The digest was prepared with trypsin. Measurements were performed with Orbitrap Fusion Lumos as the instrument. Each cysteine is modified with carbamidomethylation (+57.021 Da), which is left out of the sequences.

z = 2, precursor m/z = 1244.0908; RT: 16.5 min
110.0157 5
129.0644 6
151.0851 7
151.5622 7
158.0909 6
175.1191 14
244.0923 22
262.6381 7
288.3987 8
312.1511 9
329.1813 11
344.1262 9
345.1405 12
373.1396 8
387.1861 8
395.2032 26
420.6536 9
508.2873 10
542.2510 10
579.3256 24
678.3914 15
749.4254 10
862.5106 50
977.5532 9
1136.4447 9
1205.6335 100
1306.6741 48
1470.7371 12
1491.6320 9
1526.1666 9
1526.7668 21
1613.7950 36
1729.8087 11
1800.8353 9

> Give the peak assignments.
175.1191 [y(1)+]; 395.2032 [y(3)+]; 508.2873 [y(4)+]; 579.3256 [y(5)+]; 678.3914 [y(6)+]; 749.4254 [y(7)+]; 862.5106 [y(8)+]; 977.5532 [y(9)+]; 1205.6335 [y(11)+]; 1306.6741 [y(12)+]; 1526.7668 [y(14)+]; 1613.7950 [y(15)+]; 129.0644 [b(2)+]; 244.0923 [b(3)+]; 158.0909 [y(1)-NH3+]; 344.1262 [internal PMD]

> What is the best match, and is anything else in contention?
GADLTTEADSGYTPMDLAVALGYR (prob. 99%)